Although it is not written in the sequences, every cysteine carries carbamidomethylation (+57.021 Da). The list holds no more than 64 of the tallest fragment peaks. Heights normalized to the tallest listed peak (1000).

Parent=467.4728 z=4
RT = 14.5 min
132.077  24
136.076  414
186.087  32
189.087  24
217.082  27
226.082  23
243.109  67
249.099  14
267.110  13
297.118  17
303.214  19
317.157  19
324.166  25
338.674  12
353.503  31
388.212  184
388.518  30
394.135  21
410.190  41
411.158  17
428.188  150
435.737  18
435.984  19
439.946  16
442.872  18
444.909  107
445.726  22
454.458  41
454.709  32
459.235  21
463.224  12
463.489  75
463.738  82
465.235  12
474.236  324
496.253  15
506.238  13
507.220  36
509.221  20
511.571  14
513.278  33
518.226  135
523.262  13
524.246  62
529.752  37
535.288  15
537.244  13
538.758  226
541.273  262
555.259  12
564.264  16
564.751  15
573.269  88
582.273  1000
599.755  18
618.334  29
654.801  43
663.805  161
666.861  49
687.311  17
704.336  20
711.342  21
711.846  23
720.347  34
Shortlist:
* NQGQLYSEGDSRGGDRK	very high
Modifications: none | Formula: C74H119N27O30 | Intensity explained: 76% | Cleavages seen: 9 of 16 | Observed mass: 1865.862 Da
What each peak is: 303.214 = y2, 388.212 = y7^2, 445.726 = y8^2, 474.236 = y9^2, 538.758 = y10^2, 582.273 = y11^2, 388.518 = y11^3, 663.805 = y12^2, 442.872 = y12^3, 720.347 = y13^2, 243.109 = b2, 428.188 = b4, 541.273 = b5, 704.336 = b6, 465.235 = y9-H2O^2, 529.752 = y10-H2O^2, 573.269 = y11-H2O^2, 654.801 = y12-H2O^2, 711.342 = y13-H2O^2, 226.082 = b2-NH3, 411.158 = b4-NH3, 524.246 = b5-NH3, 687.311 = b6-NH3, 513.278 = a5, 186.087 = int(QG), 189.087 = int(SE-CO), 217.082 = int(SE), 136.076 = Y immonium, 711.846 = y13-H2O^2 13C

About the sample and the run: The sample: run type: standard. The fragments were produced by HCD. The peptides are synthetic standards.